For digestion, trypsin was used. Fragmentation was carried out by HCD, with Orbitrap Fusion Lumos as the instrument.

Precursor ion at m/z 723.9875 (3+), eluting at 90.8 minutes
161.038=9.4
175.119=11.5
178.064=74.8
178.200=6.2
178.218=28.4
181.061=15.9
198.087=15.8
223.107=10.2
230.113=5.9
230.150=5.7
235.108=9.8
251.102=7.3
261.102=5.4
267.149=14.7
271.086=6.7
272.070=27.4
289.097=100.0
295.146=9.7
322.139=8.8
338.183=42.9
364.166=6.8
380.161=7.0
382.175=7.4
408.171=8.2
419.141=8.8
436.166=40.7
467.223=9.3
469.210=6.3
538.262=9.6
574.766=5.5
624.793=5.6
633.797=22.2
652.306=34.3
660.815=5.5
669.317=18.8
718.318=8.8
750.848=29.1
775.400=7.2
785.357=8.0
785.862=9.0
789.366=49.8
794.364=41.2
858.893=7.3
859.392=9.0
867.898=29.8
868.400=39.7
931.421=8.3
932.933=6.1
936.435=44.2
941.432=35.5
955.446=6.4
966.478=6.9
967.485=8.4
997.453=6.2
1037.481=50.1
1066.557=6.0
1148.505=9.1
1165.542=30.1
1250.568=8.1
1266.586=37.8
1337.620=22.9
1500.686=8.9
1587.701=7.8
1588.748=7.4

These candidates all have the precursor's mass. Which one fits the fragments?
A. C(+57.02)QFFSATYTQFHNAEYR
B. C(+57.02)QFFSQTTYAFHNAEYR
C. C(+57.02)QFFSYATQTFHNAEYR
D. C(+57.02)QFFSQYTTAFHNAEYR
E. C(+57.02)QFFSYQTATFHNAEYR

Which one? C, C(+57.02)QFFSYATQTFHNAEYR. A count of matched b and y ions gives 16 for A, 15 for B, 20 for C, 15 for D and 18 for E.

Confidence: 0.99
Matched peaks: 175.119 -> y1; 223.107 -> int(SY-CO); 230.113 -> int(TQ); 235.108 -> int(FS); 251.102 -> int(SY); 261.102 -> a2; 267.149 -> int(FF-CO); 271.086 -> b2-H2O; 272.070 -> b2-NH3; 289.097 -> b2; 295.146 -> int(FF); 322.139 -> int(SYA); 338.183 -> y2; 364.166 -> int(FFS-H2O); 382.175 -> int(FFS); 408.171 -> a3; 419.141 -> b3-NH3; 436.166 -> b3; 467.223 -> y3; 469.210 -> int(FSYA); 538.262 -> y4; 574.766 -> y9-NH3(2+); 624.793 -> y10-H2O(2+); 633.797 -> y10(2+); 652.306 -> y5; 669.317 -> y11(2+); 718.318 -> prec-NH3(3+); 750.848 -> y12(2+); 785.357 -> y13-H2O(2+); 785.862 -> y13-H2O(2+) M+1; 789.366 -> y6; 794.364 -> y13(2+); 858.893 -> y14-H2O(2+); 859.392 -> y14-NH3(2+); 867.898 -> y14(2+); 868.400 -> y14(2+) M+1; 936.435 -> y7; 941.432 -> y15(2+); 1037.481 -> y8; 1148.505 -> y9-NH3; 1165.542 -> y9; 1266.586 -> y10; 1337.620 -> y11; 1500.686 -> y12